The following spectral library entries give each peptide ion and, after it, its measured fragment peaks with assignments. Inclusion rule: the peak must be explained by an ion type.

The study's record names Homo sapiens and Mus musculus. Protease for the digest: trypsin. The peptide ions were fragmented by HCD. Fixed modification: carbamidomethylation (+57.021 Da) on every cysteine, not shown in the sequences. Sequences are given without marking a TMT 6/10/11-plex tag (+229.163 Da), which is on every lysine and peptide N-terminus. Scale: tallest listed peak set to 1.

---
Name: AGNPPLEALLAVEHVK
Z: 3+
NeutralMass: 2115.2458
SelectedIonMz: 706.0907
mz: [110.071,185.128,209.139,212.102,230.169,237.134,249.097,267.108,301.206,306.704,340.186,358.228,362.220,366.176,371.225,376.275,420.761,437.238,444.274,456.278,472.271,475.343,508.276,512.815,569.326,612.402,621.362,723.434,741.444,779.459,822.996,840.512,908.502,911.548,979.539,1024.631,1092.622,1137.719,1205.706,1276.745,1504.854]
rel_int: [0.14,0.05,0.05,0.12,0.25,0.04,0.06,0.08,0.05,0.34,0.06,0.05,0.12,0.08,0.07,0.85,0.07,0.24,0.08,0.12,1.00,0.73,0.14,0.12,0.14,0.66,0.05,0.12,0.52,0.16,0.10,0.38,0.27,0.44,0.68,0.24,0.38,0.05,0.11,0.12,0.06]
annotation: ["immonium H","int(AL)","int(HV-CO)","int(NP)","cleaved tag","int(HV)","int(EH-H2O)","int(EH)","b_1","y_3(2+)","int(PLE)","b_2","y_4-H2O(2+)","int(VEH)","y_4(2+)","y_1","y_5(2+)","int(PPLE)","a_3","y_6(2+)","b_3","y_2","int(PPLEA)","y_7(2+)","b_4","y_3","int(PPLEAL)","y_4-H2O","y_4","b_6","y_13(2+)","y_5","b_7","y_6","b_8","y_7","b_9","y_8","b_10","b_11","b_13"]
Estimated confidence: secure, 99%

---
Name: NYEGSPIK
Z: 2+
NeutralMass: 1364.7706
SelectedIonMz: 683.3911
mz: [230.170,316.218,344.213,376.276,479.281,507.281,586.412,636.319,673.442,693.340,730.466,752.376,780.373]
rel_int: [1.00,0.06,0.20,0.42,0.07,0.07,0.19,0.09,0.04,0.05,0.08,0.05,0.09]
annotation: ["cleaved tag","a_1","b_1","y_1","a_2","b_2","y_3","b_3","y_4","b_4","y_5","a_5","b_5"]
Estimated confidence: secure, 99%

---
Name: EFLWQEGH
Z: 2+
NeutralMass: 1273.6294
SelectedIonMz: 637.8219
mz: [110.071,156.077,159.092,195.088,213.098,230.170,258.109,324.131,331.218,342.141,359.213,452.189,453.174,470.199,478.287,506.282,591.370,619.366,629.314,656.280,777.448,805.444,905.506,933.501,1034.551,1045.518,1062.543,1102.545,1119.566]
rel_int: [0.39,1.00,0.25,0.16,0.62,0.21,0.03,0.18,0.08,0.15,0.28,0.05,0.11,0.03,0.12,0.58,0.17,0.99,0.04,0.03,0.15,0.35,0.06,0.25,0.05,0.02,0.13,0.03,0.12]
annotation: ["immonium H","y_1","immonium W","y_2-H2O","y_2","cleaved tag","int(QE)","y_3-H2O","a_1","y_3","b_1","y_4-H2O","y_4-NH3","y_4","a_2","b_2","a_3","b_3","prec-NH3(2+)","y_5","a_4","b_4","a_5","b_5","a_6","b_6-NH3","b_6","b_7-NH3","b_7"]
Estimated confidence: secure, 99%

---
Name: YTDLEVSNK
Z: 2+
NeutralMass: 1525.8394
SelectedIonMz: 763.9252
mz: [136.075,230.170,365.239,376.276,393.234,490.318,494.284,577.352,609.310,676.420,722.398,755.417,805.465,851.435,918.547,950.509,1037.542,1134.621,1151.588]
rel_int: [0.03,1.00,0.09,0.29,0.10,0.03,0.05,0.12,0.26,0.08,0.07,0.04,0.04,0.17,0.08,0.05,0.03,0.04,0.03]
annotation: ["immonium Y","cleaved tag","a_1","y_1","b_1","y_2","b_2","y_3","b_3","y_4","b_4","prec-NH3(2+)","y_5","b_5","y_6","b_6","b_7","y_8","b_8"]
Estimated confidence: secure, 99%

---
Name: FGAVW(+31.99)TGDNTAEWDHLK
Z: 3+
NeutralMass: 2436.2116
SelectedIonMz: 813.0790
mz: [110.071,120.080,159.091,173.091,230.169,253.093,313.712,349.244,376.275,377.235,434.256,477.305,489.358,505.297,519.783,576.373,604.364,626.417,741.445,794.435,822.429,895.479,923.480,927.524,980.499,1056.557,1095.523,1127.601,1128.605,1209.582,1510.688]
rel_int: [0.27,0.06,0.25,0.04,0.84,0.05,0.22,0.08,1.00,0.13,0.08,0.09,0.69,0.30,0.08,0.08,0.45,0.54,0.29,0.11,0.34,0.06,0.12,0.19,0.11,0.12,0.23,0.08,0.09,0.10,0.09]
annotation: ["immonium H","immonium F","immonium W","int(TA)","cleaved tag","int(DH)","y_3(2+)","a_1","y_1","b_1","b_2","a_3","y_2","b_3","y_6-H2O(2+)","a_4","b_4","y_3","y_4","a_5","b_5","a_6","b_6","y_5","b_7","y_6","b_8","y_7","y_7+i","b_9","b_12"]
Estimated confidence: probable, 90%